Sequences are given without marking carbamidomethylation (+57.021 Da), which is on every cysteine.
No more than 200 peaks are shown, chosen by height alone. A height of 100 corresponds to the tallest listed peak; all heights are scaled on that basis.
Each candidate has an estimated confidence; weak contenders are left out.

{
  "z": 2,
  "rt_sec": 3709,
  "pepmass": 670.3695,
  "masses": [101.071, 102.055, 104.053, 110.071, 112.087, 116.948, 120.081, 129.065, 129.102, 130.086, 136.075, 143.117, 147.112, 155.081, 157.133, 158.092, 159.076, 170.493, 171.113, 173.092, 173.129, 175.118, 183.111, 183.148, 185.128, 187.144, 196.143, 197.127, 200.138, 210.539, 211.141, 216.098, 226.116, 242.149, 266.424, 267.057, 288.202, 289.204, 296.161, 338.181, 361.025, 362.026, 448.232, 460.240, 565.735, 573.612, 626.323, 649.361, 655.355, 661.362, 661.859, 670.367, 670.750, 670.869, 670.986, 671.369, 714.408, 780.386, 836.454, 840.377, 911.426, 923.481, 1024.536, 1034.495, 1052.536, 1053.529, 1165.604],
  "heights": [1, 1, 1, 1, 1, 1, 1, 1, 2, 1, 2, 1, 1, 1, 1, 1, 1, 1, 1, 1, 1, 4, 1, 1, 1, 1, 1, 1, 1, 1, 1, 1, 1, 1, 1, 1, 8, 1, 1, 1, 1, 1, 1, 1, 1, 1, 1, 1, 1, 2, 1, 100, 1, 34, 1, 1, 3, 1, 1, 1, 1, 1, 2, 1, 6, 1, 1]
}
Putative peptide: (pyro)-QIASSRPISELR (prob. 0.99)
Modified residues: cyclisation to pyroglutamate on the N-terminus
Formula: C57H98N18O19
Calculated monoisotopic mass: 1338.7256 Da
Precursor error: -0.8 ppm
Matched intensity: 86%
Backbone bonds with an ion: 6 of 11
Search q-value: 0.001
Measured neutral mass: 1338.724 Da
Order taken from the database: Q1-A3, S4-R6, P7-I8
Fragment ions: y1 175.12, y2 288.20, y6 714.41, b3 296.16, b6 626.32, b8 836.45, b9 923.48, b10 1052.54, b11 1165.60, y1-NH3 158.09, a2 197.13, a10 1024.54, precursor-H2O^2 661.36, precursor^2 670.37, int IA-CO 157.13, int AS 159.08, int IA 185.13, immonium Q 101.07, immonium E 102.06, immonium R-NH3 112.09, y2+i 289.20, precursor-H2O^2+i 661.86, precursor^2+i 670.87, precursor^2+2i 671.37

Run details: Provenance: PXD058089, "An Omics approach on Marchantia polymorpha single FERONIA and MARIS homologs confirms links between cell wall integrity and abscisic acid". The sample is from Marchantia polymorpha. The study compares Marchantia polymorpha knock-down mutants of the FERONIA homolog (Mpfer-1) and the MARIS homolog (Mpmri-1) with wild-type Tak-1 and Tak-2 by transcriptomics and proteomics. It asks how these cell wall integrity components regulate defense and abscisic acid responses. The sample: run type: fraction series; material: thallus with rhizoids; pooled conditions: Tak-1, Tak-2, Mpfer-1, Mpmri-1; extract: strong cation exchange fractionation; fraction: SCX fraction 7. The peptides come from proteins digested with trypsin. Which instrument and fragmentation? Q Exactive Plus and HCD.